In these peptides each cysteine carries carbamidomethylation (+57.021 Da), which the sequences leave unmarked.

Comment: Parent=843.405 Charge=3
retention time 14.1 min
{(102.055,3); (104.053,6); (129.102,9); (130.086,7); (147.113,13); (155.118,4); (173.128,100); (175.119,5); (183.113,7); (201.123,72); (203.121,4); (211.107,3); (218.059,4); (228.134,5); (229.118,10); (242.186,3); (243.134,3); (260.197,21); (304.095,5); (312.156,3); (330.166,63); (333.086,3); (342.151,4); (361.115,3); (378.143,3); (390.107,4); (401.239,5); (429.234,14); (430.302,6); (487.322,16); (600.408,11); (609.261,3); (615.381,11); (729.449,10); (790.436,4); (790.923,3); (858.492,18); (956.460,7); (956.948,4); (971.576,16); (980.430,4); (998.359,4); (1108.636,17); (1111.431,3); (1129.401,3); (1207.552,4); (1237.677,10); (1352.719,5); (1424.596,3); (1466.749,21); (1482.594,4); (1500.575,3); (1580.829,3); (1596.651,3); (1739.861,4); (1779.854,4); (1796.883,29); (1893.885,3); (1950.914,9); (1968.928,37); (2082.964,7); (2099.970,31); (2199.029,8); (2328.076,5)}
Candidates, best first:
  SIEVMGDGCLNDEHLEELGGILK (prob. 0.99)
Chemical formula: C106H174N28O39S2
Calculated monoisotopic mass: 2527.1934 Da
Matched intensity: 87%
Cleavages seen: 18 of 22
Precursor neutral mass: 2527.193 Da
Order not fixed by the main ion series: S1-I2, C9-L10, N11-D12, G20-I21
Annotation: 102.055 E immonium; 104.053 M immonium; 129.102 y1-H2O; 130.086 y1-NH3; 147.113 y1; 173.128 a2; 183.113 b2-H2O; 201.123 b2; 211.107 EV-H2O internal; 218.059 GC internal; 228.134 LN internal; 229.118 EV internal; 242.186 y2-H2O; 243.134 IE internal; 260.197 y2; 304.095 MGD internal; 312.156 b3-H2O; 330.166 b3; 333.086 DGC internal; 361.115 MGDG internal; 390.107 GDGC internal; 401.239 a4; 429.234 b4; 430.302 y4; 487.322 y5; 600.408 y6; 729.449 y7; 858.492 y8; 956.460 y17++; 971.576 y9; 1108.636 y10; 1237.677 y11; 1466.749 y13; 1739.861 y15; 1779.854 y16-NH3; 1796.883 y16; 1893.885 y17-H2O; 1950.914 y18-H2O; 1968.928 y18; 2099.970 y19; 2199.029 y20; 2328.076 y21

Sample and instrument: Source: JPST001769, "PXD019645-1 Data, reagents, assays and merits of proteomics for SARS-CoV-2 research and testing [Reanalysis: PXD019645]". The enzyme used for digestion was trypsin. Instrument used: Orbitrap Fusion Lumos.